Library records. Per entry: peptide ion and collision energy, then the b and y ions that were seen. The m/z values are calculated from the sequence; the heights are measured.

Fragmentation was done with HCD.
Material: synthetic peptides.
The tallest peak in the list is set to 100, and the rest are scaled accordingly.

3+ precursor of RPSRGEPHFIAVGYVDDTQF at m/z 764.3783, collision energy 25
166.0863  25 = y1
254.1611  2 = b2
294.1448  30 = y2
342.1828  10 = b6^2+
395.1925  9 = y3
459.2386  12 = b8^2+
510.2195  2 = y4
532.7728  15 = b9^2+
589.3149  35 = b10^2+
624.8334  29 = b11^2+
625.2464  1 = y5
674.3677  66 = b12^2+
683.3583  3 = b6
702.8784  33 = b13^2+
724.3148  3 = y6
784.4100  72 = b14^2+
833.9443  83 = b15^2+
891.4577  48 = b16^2+
944.3996  5 = y8
948.9712  100 = b17^2+
999.4951  75 = b18^2+
1043.4680  2 = y9
1063.5243  35 = b19^2+
1064.5385  16 = b9
1114.5051  3 = y10

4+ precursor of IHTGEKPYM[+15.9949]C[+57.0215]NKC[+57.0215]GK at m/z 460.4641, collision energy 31
147.1128  7 = y1
204.1343  15 = y2
246.6336  3 = y4^2+
251.1503  89 = b2
352.1979  10 = b3
364.1649  29 = y3
391.8332  42 = y9^3+
434.5315  4 = y10^3+
457.1881  13 = y7^2+
463.7402  3 = b8^2+
492.2599  13 = y4
496.5528  12 = y12^3+
530.2354  69 = y13^3+
537.2579  4 = b9^2+
538.2620  17 = b5
538.7197  24 = y8^2+
564.9146  7 = b14^3+
575.9217  44 = y14^3+
587.2461  100 = y9^2+
606.3028  8 = y5
651.2936  14 = y10^2+
666.3569  6 = b6
715.8149  3 = y11^2+
744.3256  20 = y12^2+
766.3334  10 = y6
794.8495  10 = y13^2+
913.3688  7 = y7
1076.4321  3 = y8
1173.4850  5 = y9

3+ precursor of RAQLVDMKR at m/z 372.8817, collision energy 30
175.1190  45 = y1
178.6057  11 = b3^2+
217.6308  28 = y3^2+
228.1455  13 = b2
275.1443  6 = y4^2+
303.2139  21 = y2
324.6785  4 = y5^2+
356.2041  100 = b3
434.2544  40 = y3
469.2881  79 = b4
549.2814  96 = y4
568.3566  4 = b5
648.3497  21 = y5
683.3835  17 = b6

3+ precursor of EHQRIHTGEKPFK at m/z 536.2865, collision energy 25
147.1128  38 = y1
267.1088  37 = b2
391.2340  20 = y3
401.2094  74 = b6^2+
451.7332  41 = b7^2+
472.2534  36 = y8^2+
519.3289  17 = y4
606.8460  37 = y10^2+
608.8127  22 = b10^2+
670.8753  100 = y11^2+
705.3930  37 = y6
730.8733  59 = b12^2+
806.4407  79 = y7

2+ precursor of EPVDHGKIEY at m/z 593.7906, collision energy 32
182.0812  100 = y1
227.1026  14 = b2
311.1237  22 = y2
373.6952  27 = y6^2+
424.2078  8 = y3
431.2087  27 = y7^2+
438.7323  22 = b8^2+
480.7429  27 = y8^2+
503.2536  51 = b9^2+
529.2693  55 = y9^2+
552.3028  14 = y4
578.2569  8 = b5
609.3243  53 = y5
746.3832  78 = y6
763.3734  12 = b7
861.4101  35 = y7
876.4574  14 = b8
960.4785  22 = y8
1005.5000  14 = b9
1057.5312  4 = y9

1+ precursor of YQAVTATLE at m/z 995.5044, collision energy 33
148.0604  2 = y1
261.1445  9 = y2
292.1292  85 = b2
362.1922  4 = y3
363.1663  100 = b3
462.2347  17 = b4
534.2770  4 = y5
563.2824  5 = b5
634.3195  4 = b6
735.3672  4 = b7

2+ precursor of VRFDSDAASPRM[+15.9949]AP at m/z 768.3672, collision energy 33
116.0706  12 = y1
187.1077  6 = y2
256.1768  12 = b2
403.2452  6 = b3
518.2722  64 = b4
587.2970  11 = y5
601.7993  29 = b11^2+
674.3290  7 = y6
675.3170  10 = b12^2+
710.8355  15 = b13^2+
720.3311  100 = b6
745.3661  6 = y7
791.3682  7 = b7
816.4033  36 = y8
862.4053  13 = b8
931.4302  11 = y9
949.4374  32 = b9
1018.4622  22 = y10
1133.4891  4 = y11
1280.5576  10 = y12

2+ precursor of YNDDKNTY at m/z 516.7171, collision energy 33
182.0812  100 = y1
278.1135  52 = b2
283.1288  30 = y2
393.1405  12 = b3
397.1718  8 = y3
508.1674  9 = b4
525.2667  30 = y4
636.2624  9 = b5
640.2937  29 = y5
750.3053  22 = b6
755.3206  67 = y6
851.3530  39 = b7
869.3635  73 = y7

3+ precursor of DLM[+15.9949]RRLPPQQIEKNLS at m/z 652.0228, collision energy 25
229.1183  67 = b2
747.3983  67 = b12^2+
811.4458  100 = b13^2+
868.4672  33 = b14^2+

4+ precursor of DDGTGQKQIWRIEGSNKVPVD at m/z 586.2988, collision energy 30
134.0448  36 = y1
231.0612  51 = b2
233.1132  7 = y2
288.0826  9 = b3
330.1660  100 = y3
389.1303  6 = b4
408.2165  1 = y8^2+
415.6856  3 = b8^2+
429.2344  7 = y4
557.3293  3 = y5
590.3283  4 = y15^3+
607.3304  3 = y11^2+
638.6536  4 = b17^3+
652.0217  18 = y17^3+
671.6765  27 = b18^3+
685.7042  12 = y18^3+
700.3701  29 = y12^2+
702.3053  3 = b7
704.0274  27 = b19^3+
704.7114  82 = y19^3+
737.0502  11 = b20^3+
743.0537  10 = y20^3+
756.9121  11 = y13^2+
758.4043  3 = y7
764.3812  4 = b13^2+
815.4258  5 = y8
820.9414  7 = y14^2+
830.3639  10 = b8
836.4079  4 = b15^2+
893.4294  10 = b16^2+
957.4769  7 = b17^2+
1007.0110  6 = b18^2+

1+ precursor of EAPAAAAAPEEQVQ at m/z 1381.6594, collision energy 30
147.0764  4 = y1
246.1448  8 = y2
298.1397  6 = b3
369.1768  4 = b4
374.2034  9 = y3
440.2140  9 = b5
503.2460  3 = y4
511.2511  15 = b6
582.2882  38 = b7
653.3253  36 = b8
729.3414  100 = y6
800.3785  24 = y7
1008.4633  3 = b11
1136.5219  6 = b12
1181.5797  5 = y12
1235.5902  5 = b13

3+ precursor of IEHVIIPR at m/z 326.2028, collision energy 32
175.1190  50 = y1
272.1717  100 = y2
367.7372  12 = y6^2+
380.1928  62 = b3
385.2558  35 = y3
479.2613  23 = b4
498.3398  81 = y4
592.3453  3 = b5
597.4083  82 = y5

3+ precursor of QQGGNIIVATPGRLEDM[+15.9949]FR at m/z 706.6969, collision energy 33
175.1190  13 = y1
257.1244  11 = b2
314.1459  1 = b3
322.1874  2 = y2
469.2228  21 = y3
520.2531  5 = y8^2+
568.7795  16 = y9^2+
584.2497  5 = y4
619.3033  12 = y10^2+
654.8219  49 = y11^2+
704.3561  89 = y12^2+
760.8981  100 = y13^2+
817.4402  32 = y14^2+
874.4616  8 = y15^2+
902.9724  6 = y16^2+
931.4831  61 = y17^2+
995.5124  6 = y18^2+